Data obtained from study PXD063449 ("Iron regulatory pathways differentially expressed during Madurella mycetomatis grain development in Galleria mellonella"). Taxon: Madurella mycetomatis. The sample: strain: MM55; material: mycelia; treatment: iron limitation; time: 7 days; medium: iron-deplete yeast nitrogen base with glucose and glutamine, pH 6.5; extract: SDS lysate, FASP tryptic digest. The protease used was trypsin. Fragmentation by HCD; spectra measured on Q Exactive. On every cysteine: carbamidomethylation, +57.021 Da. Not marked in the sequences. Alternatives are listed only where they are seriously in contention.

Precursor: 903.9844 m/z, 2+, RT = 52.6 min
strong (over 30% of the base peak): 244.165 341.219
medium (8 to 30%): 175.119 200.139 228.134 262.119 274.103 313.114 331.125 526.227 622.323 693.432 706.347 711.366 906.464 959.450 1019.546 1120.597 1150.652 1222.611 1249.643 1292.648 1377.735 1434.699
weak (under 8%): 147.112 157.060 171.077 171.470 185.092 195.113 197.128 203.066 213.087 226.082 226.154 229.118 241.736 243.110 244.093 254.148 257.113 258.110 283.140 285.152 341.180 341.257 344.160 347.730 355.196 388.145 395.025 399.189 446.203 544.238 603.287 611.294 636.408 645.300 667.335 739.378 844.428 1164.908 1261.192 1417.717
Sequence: SDAGVGGIAGSELGPVVPPK - 99%
Calculated monoisotopic mass: 1805.9523 Da; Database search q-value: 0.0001; Species: Madurella mycetomatis
Matched peaks:
341.219 → y3
244.165 → y2
526.227 → b7-H2O
1150.652 → y12
331.125 → b4
313.114 → b4-H2O
274.103 → b3
693.432 → y7
226.154 → y2-H2O
636.408 → y6
244.093 → int DAG
544.238 → b7
203.066 → b2
147.112 → y1
254.148 → int GPV
Likely co-fragmented peptide: NIFGGAETLTVNASTGTR/2 at m/z 904.96, with y1 175.119, b2 228.134, y7 706.347, y9 906.464, y10 1019.546, y11 1120.597, y12 1249.643